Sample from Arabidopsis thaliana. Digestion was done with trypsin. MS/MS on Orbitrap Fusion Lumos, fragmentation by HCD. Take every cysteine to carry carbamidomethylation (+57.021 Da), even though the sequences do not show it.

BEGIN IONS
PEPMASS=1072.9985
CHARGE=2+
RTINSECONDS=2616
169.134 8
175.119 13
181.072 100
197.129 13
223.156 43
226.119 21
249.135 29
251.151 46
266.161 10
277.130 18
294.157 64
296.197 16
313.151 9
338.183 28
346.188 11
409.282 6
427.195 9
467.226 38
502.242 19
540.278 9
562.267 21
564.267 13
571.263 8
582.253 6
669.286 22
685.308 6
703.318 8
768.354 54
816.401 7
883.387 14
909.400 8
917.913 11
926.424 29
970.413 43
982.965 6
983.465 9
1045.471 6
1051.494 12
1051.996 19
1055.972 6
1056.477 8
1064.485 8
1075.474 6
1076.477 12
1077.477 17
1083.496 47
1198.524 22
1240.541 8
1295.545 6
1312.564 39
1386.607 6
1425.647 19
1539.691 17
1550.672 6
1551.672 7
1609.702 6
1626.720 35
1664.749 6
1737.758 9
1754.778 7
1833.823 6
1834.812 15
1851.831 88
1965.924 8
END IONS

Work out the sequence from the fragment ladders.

In neutral form, the 2+ precursor at m/z 1072.9985 has a mass of 2143.982 Da.

y ions read from the C-terminal end; the starting point is water plus a proton (19.018):
y1 175.119: +156.101 = R
y2 338.183: +163.064 = Y
y3 467.226: +129.043 = E
y4 582.253: +115.027 = D
y5 669.286: +87.033 = S
y6 768.354: +99.068 = V
y7 883.387: +115.033 = D
y8 970.413: +87.026 = S
y9 1083.496: +113.083 = L/I
y10 1198.524: +115.028 = D
y11 1312.564: +114.040 = N
y12 1425.647: +113.083 = L/I
y13 1539.691: +114.044 = N
y14 1626.720: +87.029 = S
y15 1754.778: +128.058 = Q
y16 1851.831: +97.053 = P
MH+ exceeds the last y ion by 293.16, corresponding to a gap consistent with H + R

Start at 1.007 (a proton) and follow the b series from the N-terminus:
b1 181.072: +180.065 = H with the terminal +43.01
b2 294.157: +113.085 = L/I

The matched peptide is [Carbamyl]-HLPQSNLNDISDVSDEYR, calculated mass 2143.977 Da. The masses do not tell L from I, so that choice is not read from the ladders.

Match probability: 90%
Ions assigned: 175.119 = y1; 181.072 = b1; 226.119 = internal-PQ; 266.161 = a2; 294.157 = b2; 313.151 = internal-PQS; 338.183 = y2; 427.195 = internal-PQSN; 467.226 = y3; 502.242 = b4-NH3; 540.278 = internal-PQSNL; 582.253 = y4; 669.286 = y5; 703.318 = b6-NH3; 768.354 = y6; 816.401 = b7-NH3; 883.387 = y7; 917.913 = y16-NH3^2; 926.424 = y16^2; 970.413 = y8; 982.965 = y17^2; 983.465 = y17^2+i; 1045.471 = b9-NH3; 1064.485 = precursor-NH3^2; 1083.496 = y9; 1198.524 = y10; 1295.545 = y11-NH3; 1312.564 = y11; 1425.647 = y12; 1539.691 = y13; 1609.702 = y14-NH3; 1626.720 = y14; 1737.758 = y15-NH3; 1754.778 = y15; 1833.823 = y16-H2O; 1834.812 = y16-NH3; 1851.831 = y16